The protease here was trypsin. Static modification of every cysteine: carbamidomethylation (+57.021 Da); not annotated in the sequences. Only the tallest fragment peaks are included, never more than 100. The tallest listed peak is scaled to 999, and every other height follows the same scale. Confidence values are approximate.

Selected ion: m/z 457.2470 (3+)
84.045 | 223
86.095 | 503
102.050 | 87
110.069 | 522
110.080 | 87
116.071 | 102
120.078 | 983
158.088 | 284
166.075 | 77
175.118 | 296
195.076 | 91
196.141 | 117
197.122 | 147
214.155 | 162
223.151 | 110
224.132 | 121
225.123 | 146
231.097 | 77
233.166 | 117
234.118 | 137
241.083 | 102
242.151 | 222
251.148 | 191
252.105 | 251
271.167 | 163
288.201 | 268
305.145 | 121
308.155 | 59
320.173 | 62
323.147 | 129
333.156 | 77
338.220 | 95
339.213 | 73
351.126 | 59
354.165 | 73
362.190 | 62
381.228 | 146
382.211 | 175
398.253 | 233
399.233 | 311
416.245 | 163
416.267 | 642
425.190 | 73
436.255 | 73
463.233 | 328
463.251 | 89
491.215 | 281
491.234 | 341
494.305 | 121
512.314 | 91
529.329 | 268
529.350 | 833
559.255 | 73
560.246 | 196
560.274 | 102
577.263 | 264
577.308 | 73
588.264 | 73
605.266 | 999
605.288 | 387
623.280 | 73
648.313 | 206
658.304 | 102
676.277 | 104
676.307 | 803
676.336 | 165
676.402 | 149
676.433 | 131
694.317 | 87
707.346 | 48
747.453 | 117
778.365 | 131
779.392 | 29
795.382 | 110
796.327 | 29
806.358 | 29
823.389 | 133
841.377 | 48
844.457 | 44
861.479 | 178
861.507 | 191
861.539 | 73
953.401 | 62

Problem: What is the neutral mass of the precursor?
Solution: Multiplying (m/z − 1.00728) by 3 gives a neutral mass of 1368.719 Da.

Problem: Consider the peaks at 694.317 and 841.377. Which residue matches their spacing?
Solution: The gap equals 147.060 and corresponds to phenylalanine (F), which has a residue mass of 147.068.

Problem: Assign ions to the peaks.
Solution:
175.118,y1
288.201,y2
416.267,y3
529.350,y4
676.402,y5
747.453,y6
861.507,y7
623.280,b5
694.317,b6
841.377,b7
398.253,y3-H2O
399.233,y3-NH3
512.314,y4-NH3
844.457,y7-NH3
241.083,b2-H2O
354.165,b3-H2O
491.234,b4-H2O
605.266,b5-H2O
676.307,b6-H2O
823.389,b7-H2O
231.097,a2
214.155,internal LQ-CO
242.151,internal LQ
323.147,internal HNA
333.156,internal NAF
84.045,imm(E-H2O)
86.095,imm(L/I)
110.069,imm(H)
120.078,imm(F)

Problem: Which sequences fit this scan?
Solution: {"EELHNAFLQLR": "99%"}